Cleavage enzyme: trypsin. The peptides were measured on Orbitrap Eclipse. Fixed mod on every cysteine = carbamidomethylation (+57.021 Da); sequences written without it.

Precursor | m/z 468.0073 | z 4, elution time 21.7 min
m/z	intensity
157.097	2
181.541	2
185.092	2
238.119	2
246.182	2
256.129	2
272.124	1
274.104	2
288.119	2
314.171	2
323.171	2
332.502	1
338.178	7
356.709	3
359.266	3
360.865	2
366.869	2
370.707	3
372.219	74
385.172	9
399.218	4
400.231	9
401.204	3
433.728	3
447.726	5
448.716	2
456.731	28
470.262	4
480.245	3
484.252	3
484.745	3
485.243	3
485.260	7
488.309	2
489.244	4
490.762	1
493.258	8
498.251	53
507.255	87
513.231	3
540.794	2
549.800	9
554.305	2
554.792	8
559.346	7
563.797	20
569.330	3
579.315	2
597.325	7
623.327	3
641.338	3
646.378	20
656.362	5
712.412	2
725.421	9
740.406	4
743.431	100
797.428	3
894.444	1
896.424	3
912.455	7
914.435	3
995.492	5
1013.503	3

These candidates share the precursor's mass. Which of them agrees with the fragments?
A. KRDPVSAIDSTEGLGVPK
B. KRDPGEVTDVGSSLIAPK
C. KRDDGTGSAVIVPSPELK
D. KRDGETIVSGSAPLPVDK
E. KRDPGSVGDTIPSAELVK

Option E.

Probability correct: 99%
Fragment ions: 157.097 = internal VG, 185.092 = internal PS, 238.119 = internal PSA-H2O, 246.182 = y2, 256.129 = internal PSA, 272.124 = internal VGD, 274.104 = internal GDT, 288.119 = internal SAE, 314.171 = internal AEL, 359.266 = y3, 370.707 = b7 2+, 372.219 = y7 2+, 385.172 = internal PSAE, 399.218 = b8 2+, 400.231 = b3, 401.204 = internal SAEL, 447.726 = b9-H2O 2+, 456.731 = b9 2+, 488.309 = y4, 498.251 = b10-H2O 2+, 507.255 = b10 2+, 513.231 = internal PGSVGD, 554.305 = b5, 554.792 = b11-H2O 2+, 559.346 = y5, 563.797 = b11 2+, 597.325 = internal PSAELV, 623.327 = b6-H2O, 641.338 = b6, 646.378 = y6, 712.412 = a7, 725.421 = y7-H2O, 740.406 = b7, 743.431 = y7, 797.428 = b8, 894.444 = b9-H2O, 912.455 = b9, 995.492 = b10-H2O, 1013.503 = b10